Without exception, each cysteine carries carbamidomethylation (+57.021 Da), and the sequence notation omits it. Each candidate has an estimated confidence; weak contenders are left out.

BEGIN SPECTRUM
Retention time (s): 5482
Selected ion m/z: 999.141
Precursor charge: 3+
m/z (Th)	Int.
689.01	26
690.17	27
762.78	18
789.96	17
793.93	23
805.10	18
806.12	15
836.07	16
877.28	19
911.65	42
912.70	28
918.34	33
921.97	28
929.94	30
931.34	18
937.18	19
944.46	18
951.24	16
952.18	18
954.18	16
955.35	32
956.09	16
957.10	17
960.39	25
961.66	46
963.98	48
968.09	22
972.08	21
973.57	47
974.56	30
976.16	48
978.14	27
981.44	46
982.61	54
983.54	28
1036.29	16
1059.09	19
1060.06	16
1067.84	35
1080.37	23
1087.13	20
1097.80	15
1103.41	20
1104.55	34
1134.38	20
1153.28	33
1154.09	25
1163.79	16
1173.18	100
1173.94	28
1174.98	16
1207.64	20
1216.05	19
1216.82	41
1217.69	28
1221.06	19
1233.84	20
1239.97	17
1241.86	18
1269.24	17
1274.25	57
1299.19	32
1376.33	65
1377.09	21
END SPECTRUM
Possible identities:
1. LMGFDSPIFN(deam)ALAHVLDSDDFPSSGVDK (confidence 0.70)
Annotated peaks: b17^2+ (921.97), y18^2+ (937.18), y27^3+ (961.66), y20^2+ (1067.84), y11 (1153.28), y22^2+ (1173.18), y23^2+ (1216.82), y24^2+ (1274.25), y26^2+ (1376.33)

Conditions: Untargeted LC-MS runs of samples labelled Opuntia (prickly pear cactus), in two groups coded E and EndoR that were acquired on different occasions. Proteins were proteolysed with trypsin. MS/MS fragmentation: CID. Low-resolution MS/MS; allow 0.5 m/z on fragment masses.